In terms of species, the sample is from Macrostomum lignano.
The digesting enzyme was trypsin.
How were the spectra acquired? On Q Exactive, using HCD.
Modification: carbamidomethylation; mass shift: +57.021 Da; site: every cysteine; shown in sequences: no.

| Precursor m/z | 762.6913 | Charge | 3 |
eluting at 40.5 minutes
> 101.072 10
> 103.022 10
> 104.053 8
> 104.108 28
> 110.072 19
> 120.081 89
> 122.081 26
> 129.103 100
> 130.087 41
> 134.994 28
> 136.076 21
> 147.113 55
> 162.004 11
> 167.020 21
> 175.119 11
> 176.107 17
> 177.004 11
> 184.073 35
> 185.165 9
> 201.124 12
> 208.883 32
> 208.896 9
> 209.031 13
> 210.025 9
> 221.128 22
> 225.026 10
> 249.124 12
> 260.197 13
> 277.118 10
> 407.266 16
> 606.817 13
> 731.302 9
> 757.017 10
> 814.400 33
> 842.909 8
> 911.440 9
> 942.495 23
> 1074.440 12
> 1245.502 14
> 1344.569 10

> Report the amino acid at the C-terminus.
K, lysine.

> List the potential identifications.
FTDTHEDLDGNVKYEDFIK
Confidence in the match: very strong
Other possibilities: none close

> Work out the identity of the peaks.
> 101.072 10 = n/a
> 103.022 10 = n/a
> 104.053 8 = n/a
> 104.108 28 = n/a
> 110.072 19 = immonium H
> 120.081 89 = immonium F
> 122.081 26 = n/a
> 129.103 100 = y(1)-H2O
> 130.087 41 = y(1)-NH3
> 134.994 28 = n/a
> 136.076 21 = immonium Y
> 147.113 55 = y(1)
> 162.004 11 = n/a
> 167.020 21 = n/a
> 175.119 11 = n/a
> 176.107 17 = n/a
> 177.004 11 = n/a
> 184.073 35 = n/a
> 185.165 9 = n/a
> 201.124 12 = n/a
> 208.883 32 = n/a
> 208.896 9 = n/a
> 209.031 13 = n/a
> 210.025 9 = n/a
> 221.128 22 = a(2)
> 225.026 10 = n/a
> 249.124 12 = b(2)
> 260.197 13 = y(2)
> 277.118 10 = n/a
> 407.266 16 = y(3)
> 606.817 13 = y(10)++
> 731.302 9 = b(6)
> 757.017 10 = parent-NH3+++
> 814.400 33 = y(6)
> 842.909 8 = y(14)++
> 911.440 9 = y(15)++
> 942.495 23 = y(7)
> 1074.440 12 = b(9)
> 1245.502 14 = b(11)
> 1344.569 10 = b(12)

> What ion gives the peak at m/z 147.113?
For m/z 147.113, the assignment is y(1): the last residue (K), charge 1+.

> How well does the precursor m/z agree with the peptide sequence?
The mass error is +1.4 ppm, as the calculated m/z is 762.6902.

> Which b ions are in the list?
b2, b6, b9, b11 and b12.